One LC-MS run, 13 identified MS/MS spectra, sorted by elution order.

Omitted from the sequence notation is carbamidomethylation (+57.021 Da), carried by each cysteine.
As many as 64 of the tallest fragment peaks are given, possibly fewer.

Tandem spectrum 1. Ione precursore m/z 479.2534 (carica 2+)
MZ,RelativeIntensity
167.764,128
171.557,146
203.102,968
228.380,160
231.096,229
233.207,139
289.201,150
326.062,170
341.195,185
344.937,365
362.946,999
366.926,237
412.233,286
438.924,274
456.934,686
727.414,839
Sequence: TETTIAGHK (very likely, 90%)
Residues whose order the peaks leave open: T1-E2, T3-I5, G7-K9
Peak annotations:
203.102,a2
231.096,b2
341.195,y3
412.233,y4
727.414,y7

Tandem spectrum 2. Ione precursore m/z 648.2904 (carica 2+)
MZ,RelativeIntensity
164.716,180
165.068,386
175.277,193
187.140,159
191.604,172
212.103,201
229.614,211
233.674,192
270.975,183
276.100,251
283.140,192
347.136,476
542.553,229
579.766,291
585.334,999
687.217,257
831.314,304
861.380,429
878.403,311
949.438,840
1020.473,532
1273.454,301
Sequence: M(ox)QAAQENMQTK (very likely, 90%)
Residues whose order the peaks leave open: M1-Q2, Q5-K11
Peak annotations:
212.103,b2-CH4SO
276.100,b2
283.140,b3-CH4SO
347.136,b3
861.380,y7-NH3
878.403,y7
949.438,y8
1020.473,y9

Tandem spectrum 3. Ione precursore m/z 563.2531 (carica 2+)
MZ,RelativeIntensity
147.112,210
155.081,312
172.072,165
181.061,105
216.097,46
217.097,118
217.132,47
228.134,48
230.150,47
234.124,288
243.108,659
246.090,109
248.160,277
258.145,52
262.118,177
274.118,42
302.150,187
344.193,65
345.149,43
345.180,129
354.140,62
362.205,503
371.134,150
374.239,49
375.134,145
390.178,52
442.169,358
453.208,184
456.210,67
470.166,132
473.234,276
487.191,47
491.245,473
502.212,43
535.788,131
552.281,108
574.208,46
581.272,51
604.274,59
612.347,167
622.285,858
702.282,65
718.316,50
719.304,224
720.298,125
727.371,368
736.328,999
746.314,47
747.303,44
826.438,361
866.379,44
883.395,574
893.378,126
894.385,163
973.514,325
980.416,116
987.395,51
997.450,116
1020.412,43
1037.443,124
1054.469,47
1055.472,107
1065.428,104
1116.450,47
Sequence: AGNFNMENTK (near certain, 99%)
Residues whose order the peaks leave open: G2-N3
Peak annotations:
147.112,y1
172.072,int GN
216.097,int NT
230.150,y2-H2O
234.124,int NF-CO
243.108,b3
246.090,int NM
248.160,y2
262.118,int NF
344.193,y3-H2O
345.180,y3-NH3
362.205,y3
375.134,int NME
390.178,b4
473.234,y4-H2O
487.191,b5-NH3
491.245,y4
604.274,y5-H2O
622.285,y5
718.316,y6-H2O
719.304,y6-NH3
736.328,y6
883.395,y7
980.416,y8-NH3
1037.443,y9-NH3
1054.469,y9

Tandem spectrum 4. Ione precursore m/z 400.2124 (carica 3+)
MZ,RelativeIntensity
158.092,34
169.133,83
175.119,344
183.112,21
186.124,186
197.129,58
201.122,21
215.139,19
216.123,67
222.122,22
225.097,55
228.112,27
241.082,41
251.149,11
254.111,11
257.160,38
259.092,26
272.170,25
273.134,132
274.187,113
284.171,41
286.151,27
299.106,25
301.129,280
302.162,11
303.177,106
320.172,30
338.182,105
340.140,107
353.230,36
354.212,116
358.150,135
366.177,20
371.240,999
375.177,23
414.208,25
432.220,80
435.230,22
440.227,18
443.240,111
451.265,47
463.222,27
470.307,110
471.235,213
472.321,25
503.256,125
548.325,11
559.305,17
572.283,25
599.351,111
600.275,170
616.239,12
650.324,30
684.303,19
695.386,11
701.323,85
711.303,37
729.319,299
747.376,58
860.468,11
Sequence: HYGIEEVPVR (near certain, 99%)
Residues whose order the peaks leave open: H1-Y2
Peak annotations:
158.092,y1-NH3
169.133,int VP-CO
175.119,y1
186.124,y3²⁺
197.129,int VP
241.082,int EE-H2O
257.160,y2-NH3
259.092,int EE
273.134,a2
274.187,y2
301.129,b2
340.140,b3-H2O
353.230,y3-H2O
354.212,y3-NH3
358.150,b3
371.240,y3
443.240,a4
463.222,b8²⁺
470.307,y4
471.235,b4
572.283,a5
599.351,y5
600.275,b5
701.323,a6
711.303,b6-H2O
729.319,b6

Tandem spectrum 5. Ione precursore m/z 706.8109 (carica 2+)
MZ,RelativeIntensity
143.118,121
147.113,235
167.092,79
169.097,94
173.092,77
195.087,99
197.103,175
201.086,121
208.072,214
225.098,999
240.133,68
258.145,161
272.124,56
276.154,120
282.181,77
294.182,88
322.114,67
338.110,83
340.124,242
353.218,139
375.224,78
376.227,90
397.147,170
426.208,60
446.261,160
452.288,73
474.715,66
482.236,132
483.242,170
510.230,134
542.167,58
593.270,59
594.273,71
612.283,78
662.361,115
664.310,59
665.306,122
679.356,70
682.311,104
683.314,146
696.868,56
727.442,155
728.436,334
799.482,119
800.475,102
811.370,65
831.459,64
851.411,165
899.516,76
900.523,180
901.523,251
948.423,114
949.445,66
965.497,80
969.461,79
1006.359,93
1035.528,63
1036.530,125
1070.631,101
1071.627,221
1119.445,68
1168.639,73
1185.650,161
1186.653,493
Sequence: AETYHCEDLFK (very likely, 90%)
Residues whose order the peaks leave open: A1-E2, T3-Y4, C6-D8
Peak annotations:
147.113,y1
173.092,a2
201.086,b2
294.182,y2
474.715,y7²⁺
811.370,y6
948.423,y7
1006.359,b8
1119.445,b9

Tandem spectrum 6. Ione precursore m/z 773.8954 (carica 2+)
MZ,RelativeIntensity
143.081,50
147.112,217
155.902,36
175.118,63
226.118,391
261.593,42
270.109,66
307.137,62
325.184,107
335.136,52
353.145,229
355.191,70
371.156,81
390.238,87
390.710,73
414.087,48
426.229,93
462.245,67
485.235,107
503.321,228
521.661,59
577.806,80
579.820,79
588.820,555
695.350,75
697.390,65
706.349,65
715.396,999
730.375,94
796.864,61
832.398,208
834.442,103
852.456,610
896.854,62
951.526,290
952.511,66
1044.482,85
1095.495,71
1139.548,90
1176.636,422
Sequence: (pyro)-QASTPQVHPDLSGVK (near certain, 99%)
Residues whose order the peaks leave open: Q1-S3, P5-Q6, P9-D10, S12-V14
Peak annotations:
147.112,y1
226.118,int PQ
270.109,b3
325.184,int PQV
353.145,b4-H2O
371.156,b4
390.238,y4
462.245,int PQVH
503.321,y5
579.820,y11-H2O²⁺
588.820,y11²⁺
697.390,y7-H2O
715.396,y7
832.398,b8
834.442,y8-H2O
852.456,y8
951.526,y9
1044.482,b10
1139.548,b11-H2O
1176.636,y11

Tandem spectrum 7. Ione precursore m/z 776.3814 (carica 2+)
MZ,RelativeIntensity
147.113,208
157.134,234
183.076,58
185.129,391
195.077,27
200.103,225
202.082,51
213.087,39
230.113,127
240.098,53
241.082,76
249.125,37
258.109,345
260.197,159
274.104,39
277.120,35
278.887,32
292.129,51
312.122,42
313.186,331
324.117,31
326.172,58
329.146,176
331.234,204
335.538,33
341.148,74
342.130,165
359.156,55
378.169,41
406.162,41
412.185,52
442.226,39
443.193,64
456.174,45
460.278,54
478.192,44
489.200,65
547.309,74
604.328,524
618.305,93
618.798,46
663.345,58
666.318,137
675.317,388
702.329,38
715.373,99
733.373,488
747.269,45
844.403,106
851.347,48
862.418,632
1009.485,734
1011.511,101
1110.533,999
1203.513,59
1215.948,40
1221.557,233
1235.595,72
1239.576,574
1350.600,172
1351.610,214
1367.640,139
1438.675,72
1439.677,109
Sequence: IAQETFEEGSEALK (near certain, 99%)
Residues whose order the peaks leave open: none
Peak annotations:
147.113,y1
157.134,a2
185.129,b2
200.103,int AQ
230.113,int QE-CO
240.098,int QE-H2O
249.125,int TF
258.109,int QE
260.197,y2
274.104,int EGS
277.120,int FE
313.186,b3
329.146,int AQE
331.234,y3
341.148,int QET-H2O
359.156,int QET
378.169,int ETF
406.162,int FEE
442.226,b4
460.278,y4
547.309,y5
604.328,y6
675.317,y12-H2O²⁺
733.373,y7
844.403,y8-H2O
862.418,y8
1009.485,y9
1110.533,y10
1203.513,b11-H2O
1221.557,y11-H2O
1239.576,y11
1350.600,y12-NH3
1351.610,y12-NH3 13C
1367.640,y12
1438.675,y13
1439.677,y13 13C

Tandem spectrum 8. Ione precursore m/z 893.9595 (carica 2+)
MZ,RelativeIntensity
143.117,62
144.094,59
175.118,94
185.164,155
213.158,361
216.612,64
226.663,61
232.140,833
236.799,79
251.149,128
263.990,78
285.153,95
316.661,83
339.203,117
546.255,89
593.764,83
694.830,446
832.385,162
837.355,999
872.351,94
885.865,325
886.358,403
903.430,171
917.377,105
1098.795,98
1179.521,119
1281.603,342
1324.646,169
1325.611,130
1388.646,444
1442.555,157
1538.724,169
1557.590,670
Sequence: VIVSPLQM(ox)AANTGGQER (very likely, 90%)
Residues whose order the peaks leave open: V1-I2, V3-S4, P5-M8, A10-T12, G13-E16
Peak annotations:
175.118,y1
185.164,a2
213.158,b2
339.203,int PLQ
546.255,y5
694.830,y13²⁺
832.385,y8
903.430,y9
1324.646,y13-CH4SO
1388.646,y13

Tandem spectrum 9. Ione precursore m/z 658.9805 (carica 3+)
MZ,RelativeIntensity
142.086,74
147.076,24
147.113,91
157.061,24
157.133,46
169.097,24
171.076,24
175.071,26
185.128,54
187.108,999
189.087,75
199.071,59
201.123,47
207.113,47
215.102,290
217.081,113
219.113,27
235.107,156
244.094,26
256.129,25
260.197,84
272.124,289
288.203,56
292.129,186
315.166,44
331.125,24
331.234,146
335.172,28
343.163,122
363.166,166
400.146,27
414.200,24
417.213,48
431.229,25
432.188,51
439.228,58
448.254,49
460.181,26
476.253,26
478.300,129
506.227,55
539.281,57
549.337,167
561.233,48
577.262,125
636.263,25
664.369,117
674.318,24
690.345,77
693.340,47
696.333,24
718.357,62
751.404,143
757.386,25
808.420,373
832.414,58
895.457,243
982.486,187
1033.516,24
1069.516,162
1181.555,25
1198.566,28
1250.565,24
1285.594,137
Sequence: DVGAYALSESSSGSDAFALK (near certain, 99%)
Residues whose order the peaks leave open: D1-V2
Peak annotations:
147.076,int SS-CO
147.113,y1
157.061,int SS-H2O
157.133,int AL-CO
175.071,int SS
185.128,int AL
187.108,a2
189.087,int SE-CO
199.071,int SE-H2O
201.123,int LS
207.113,int AY-CO
215.102,b2
217.081,int SE
219.113,int AF
235.107,int AY
260.197,y2
272.124,b3
292.129,int GAY
315.166,a4
331.125,int GSDA
331.234,y3
343.163,b4
363.166,int GAYA
439.228,y9-H2O²⁺
478.300,y4
506.227,b5
549.337,y5
577.262,b6
664.369,y6
690.345,b7
751.404,y7
808.420,y8
895.457,y9
982.486,y10
1069.516,y11
1198.566,y12
1285.594,y13

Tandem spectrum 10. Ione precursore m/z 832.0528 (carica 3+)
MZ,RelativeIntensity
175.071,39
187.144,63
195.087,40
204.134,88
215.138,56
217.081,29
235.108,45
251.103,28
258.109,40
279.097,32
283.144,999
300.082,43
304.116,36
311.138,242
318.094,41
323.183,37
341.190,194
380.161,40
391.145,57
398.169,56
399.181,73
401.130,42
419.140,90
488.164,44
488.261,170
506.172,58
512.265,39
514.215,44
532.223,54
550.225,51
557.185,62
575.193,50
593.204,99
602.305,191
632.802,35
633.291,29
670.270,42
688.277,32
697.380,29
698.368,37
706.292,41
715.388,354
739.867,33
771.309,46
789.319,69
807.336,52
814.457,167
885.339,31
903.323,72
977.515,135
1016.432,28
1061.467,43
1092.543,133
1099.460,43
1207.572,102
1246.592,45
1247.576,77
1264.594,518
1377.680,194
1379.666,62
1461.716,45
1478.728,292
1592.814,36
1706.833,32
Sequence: YFSSTDSDITLGDDYVLNFHGK (near certain, 99%)
Residues whose order the peaks leave open: Y1-F2, S4-S7, D8-I9, G21-K22
Peak annotations:
175.071,int SS
187.144,int IT-CO
195.087,int HG
204.134,y2
215.138,int IT
217.081,int TD
235.108,int FS
251.103,int DY-CO
279.097,int DY
283.144,a2
300.082,int DSD-H2O
304.116,int STD
311.138,b2
318.094,int DSD
323.183,y3-H2O
341.190,y3
380.161,b3-H2O
391.145,int SSTD
398.169,b3
419.140,int TDSD
488.261,y4
602.305,y5
632.802,y11²⁺
698.368,y6-NH3
715.388,y6
739.867,y13²⁺
814.457,y7
977.515,y8
1092.543,y9
1099.460,b10-H2O
1207.572,y10
1246.592,y11-H2O
1247.576,y11-NH3
1264.594,y11
1377.680,y12
1478.728,y13
1706.833,y15

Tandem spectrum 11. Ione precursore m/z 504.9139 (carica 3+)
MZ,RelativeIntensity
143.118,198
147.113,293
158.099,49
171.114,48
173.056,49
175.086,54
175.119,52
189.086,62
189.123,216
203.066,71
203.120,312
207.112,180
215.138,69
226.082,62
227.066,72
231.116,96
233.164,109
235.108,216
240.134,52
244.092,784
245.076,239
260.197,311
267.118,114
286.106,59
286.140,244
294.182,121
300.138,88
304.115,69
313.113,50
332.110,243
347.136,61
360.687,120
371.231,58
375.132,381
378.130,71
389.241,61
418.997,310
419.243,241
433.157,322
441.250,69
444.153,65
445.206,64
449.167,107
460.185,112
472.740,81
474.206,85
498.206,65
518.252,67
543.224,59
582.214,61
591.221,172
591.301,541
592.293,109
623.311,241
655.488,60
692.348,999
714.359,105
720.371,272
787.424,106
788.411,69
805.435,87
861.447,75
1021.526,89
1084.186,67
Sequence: DQMVSFLTSDEIK (near certain, 99%)
Residues whose order the peaks leave open: D1-Q2, S5-F6, S9-D10
Peak annotations:
147.113,y1
189.086,int TS
203.066,int SD
203.120,int MV-CO
207.112,int SF-CO
215.138,int LT
226.082,b2-H2O
227.066,b2-NH3
231.116,int MV
235.108,int SF
244.092,b2
245.076,int DE
260.197,y2
286.106,int TSD-H2O
304.115,int TSD
332.110,int SDE
347.136,a3
371.231,y3-H2O
375.132,b3
389.241,y3
433.157,int TSDE
474.206,b4
543.224,b5-H2O
591.301,y5
692.348,y6
787.424,y7-H2O
788.411,y7-NH3
805.435,y7
1021.526,y9-H2O

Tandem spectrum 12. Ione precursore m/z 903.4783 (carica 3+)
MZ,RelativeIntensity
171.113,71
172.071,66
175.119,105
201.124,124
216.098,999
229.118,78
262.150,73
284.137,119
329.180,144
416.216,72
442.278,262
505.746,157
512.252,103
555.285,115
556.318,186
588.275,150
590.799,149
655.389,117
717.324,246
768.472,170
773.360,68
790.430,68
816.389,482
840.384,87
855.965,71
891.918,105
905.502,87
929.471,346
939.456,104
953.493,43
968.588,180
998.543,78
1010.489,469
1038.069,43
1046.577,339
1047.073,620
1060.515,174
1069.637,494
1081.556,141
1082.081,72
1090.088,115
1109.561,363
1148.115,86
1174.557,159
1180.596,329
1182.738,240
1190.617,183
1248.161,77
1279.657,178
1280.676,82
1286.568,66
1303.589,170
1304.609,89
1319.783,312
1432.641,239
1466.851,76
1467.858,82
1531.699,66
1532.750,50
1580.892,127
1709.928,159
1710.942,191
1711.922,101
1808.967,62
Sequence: TNISNSPWVENFHITSLLVNPLGR (near certain, 99%)
Residues whose order the peaks leave open: T1-N2, P7-V9, H13-I14, S16-L17, P21-G23
Peak annotations:
171.113,int LG
175.119,y1
201.124,int IS
216.098,b2
284.137,int PW
329.180,b3
416.216,b4
442.278,y4
512.252,b5-H2O
556.318,y5
655.389,y6
768.472,y7
773.360,int PWVENF
968.588,y9
1038.069,y18-NH3²⁺
1046.577,y18²⁺
1047.073,y18²⁺ 13C
1069.637,y10
1090.088,y19²⁺
1190.617,y21²⁺
1319.783,y12
1466.851,y13
1467.858,y13 13C
1580.892,y14
1709.928,y15
1710.942,y15 13C
Likely interfering peptide: DLPNREDVAVAVEENMIVEYYSR [z=3] - b2 229.118, y2 262.150, y4 588.275, y5 717.324, y6 816.389, b7 840.384, y7 929.471, b8 939.456, b9 1010.489, y8 1060.515, b10 1109.561, y9 1174.557, b11 1180.596, b12 1279.657, y11 1432.641

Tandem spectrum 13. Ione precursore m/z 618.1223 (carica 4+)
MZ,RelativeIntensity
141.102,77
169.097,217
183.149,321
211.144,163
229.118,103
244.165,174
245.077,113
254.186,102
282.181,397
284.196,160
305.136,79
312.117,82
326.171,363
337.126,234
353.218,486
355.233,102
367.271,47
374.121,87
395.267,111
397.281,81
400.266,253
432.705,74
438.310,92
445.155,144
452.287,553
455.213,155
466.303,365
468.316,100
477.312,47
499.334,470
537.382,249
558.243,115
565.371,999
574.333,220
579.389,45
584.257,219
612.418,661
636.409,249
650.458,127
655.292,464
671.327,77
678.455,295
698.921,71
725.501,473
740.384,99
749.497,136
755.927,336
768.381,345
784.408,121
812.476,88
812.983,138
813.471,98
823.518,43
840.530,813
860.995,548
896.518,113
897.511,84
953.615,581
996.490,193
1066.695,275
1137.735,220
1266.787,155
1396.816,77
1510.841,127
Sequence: LPAIAVLAPLDEEALLDILVRPK (near certain, 99%)
Residues whose order the peaks leave open: L1-P2, D11-E12, P22-K23
Peak annotations:
141.102,int PA-CO
169.097,int PA
183.149,a2
211.144,b2
229.118,int LD
244.165,y2
245.077,int DE
254.186,a3
282.181,b3
284.196,int IAV
326.171,int PLD
353.218,int PAIA
355.233,int AIAV
367.271,a4
374.121,int DEE
395.267,b4
397.281,int IAVL
400.266,y3
438.310,a5
445.155,int DEEA
452.287,int PAIAV
455.213,int PLDE
466.303,b5
477.312,y8²⁺
499.334,y4
565.371,b6
574.333,y15³⁺
584.257,int PLDEE
612.418,y5
650.458,a7
655.292,int PLDEEA
678.455,b7
725.501,y6
749.497,b8
755.927,y13²⁺
812.476,y14²⁺
812.983,y14²⁺ 13C
840.530,y7
860.995,y15²⁺
896.518,y16²⁺
953.615,y8
1066.695,y9
1137.735,y10
1266.787,y11
1510.841,y13

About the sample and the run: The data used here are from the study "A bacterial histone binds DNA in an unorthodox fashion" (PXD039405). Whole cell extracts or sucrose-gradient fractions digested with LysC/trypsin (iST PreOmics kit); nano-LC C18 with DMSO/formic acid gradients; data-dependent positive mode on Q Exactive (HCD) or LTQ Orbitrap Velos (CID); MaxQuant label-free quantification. For digestion, trypsin was used. Fragmentation used: HCD.